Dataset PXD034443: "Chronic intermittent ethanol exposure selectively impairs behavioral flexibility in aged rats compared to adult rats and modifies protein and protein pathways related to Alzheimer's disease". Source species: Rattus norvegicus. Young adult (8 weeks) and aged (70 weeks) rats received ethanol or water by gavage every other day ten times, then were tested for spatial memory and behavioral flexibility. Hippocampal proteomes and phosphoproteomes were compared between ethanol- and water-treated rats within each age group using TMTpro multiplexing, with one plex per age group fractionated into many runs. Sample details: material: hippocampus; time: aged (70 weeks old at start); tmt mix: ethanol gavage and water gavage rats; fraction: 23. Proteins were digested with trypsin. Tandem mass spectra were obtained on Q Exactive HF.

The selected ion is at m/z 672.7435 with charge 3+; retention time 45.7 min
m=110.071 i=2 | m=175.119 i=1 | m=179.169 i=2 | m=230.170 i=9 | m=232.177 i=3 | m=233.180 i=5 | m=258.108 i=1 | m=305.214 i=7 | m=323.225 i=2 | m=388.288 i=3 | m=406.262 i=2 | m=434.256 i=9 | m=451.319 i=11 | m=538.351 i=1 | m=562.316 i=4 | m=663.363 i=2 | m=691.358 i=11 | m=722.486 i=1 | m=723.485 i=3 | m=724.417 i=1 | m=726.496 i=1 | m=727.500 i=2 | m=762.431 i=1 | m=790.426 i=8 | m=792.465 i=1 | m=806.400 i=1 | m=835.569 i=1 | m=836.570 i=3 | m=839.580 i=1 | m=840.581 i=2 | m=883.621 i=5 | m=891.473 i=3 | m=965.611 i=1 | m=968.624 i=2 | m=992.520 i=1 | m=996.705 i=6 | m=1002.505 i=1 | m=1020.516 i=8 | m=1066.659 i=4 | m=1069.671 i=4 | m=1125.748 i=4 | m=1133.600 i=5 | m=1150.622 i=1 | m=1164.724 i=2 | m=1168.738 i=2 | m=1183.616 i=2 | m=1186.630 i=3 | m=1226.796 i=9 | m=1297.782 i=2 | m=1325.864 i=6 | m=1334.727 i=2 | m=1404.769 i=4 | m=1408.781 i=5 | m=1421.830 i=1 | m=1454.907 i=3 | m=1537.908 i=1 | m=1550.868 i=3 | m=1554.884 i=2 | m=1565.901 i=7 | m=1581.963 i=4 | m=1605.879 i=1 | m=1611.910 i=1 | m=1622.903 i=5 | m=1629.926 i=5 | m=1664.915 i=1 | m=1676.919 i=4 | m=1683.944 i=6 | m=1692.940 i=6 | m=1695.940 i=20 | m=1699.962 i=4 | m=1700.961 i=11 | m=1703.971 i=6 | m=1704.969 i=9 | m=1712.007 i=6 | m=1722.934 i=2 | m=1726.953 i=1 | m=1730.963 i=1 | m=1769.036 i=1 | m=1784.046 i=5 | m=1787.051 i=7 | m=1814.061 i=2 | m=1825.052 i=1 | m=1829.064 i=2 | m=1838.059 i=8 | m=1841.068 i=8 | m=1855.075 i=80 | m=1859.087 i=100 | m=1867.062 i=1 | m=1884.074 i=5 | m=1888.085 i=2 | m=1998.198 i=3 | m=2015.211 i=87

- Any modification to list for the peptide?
  Yes, it bears a TMTpro tag on the N-terminus, a TMTpro tag on K8 and a TMTpro tag on K9.

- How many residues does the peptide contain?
  9 amino acid residues.

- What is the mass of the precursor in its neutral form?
  Neutral mass = 3 × (m/z − 1.00728) = 2015.209 Da.

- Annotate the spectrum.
  305.214 [tag ion]; 406.262 [a1]; 434.256 [b1]; 451.319 [y1]; 562.316 [b2]; 663.363 [a3]; 691.358 [b3]; 762.431 [a4]; 790.426 [b4]; 883.621 [y2]; 891.473 [b5]; 992.520 [a6]; 996.705 [y3]; 1002.505 [b6-H2O]; 1020.516 [b6]; 1125.748 [y4]; 1133.600 [b7]; 1226.796 [y5]; 1325.864 [y6]; 1454.907 [y7]; 1537.908 [a8]; 1565.901 [b8]

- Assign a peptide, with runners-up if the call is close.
    (+304.21)-EQEVTELK(+304.21)K(+304.21) (confident, 99%)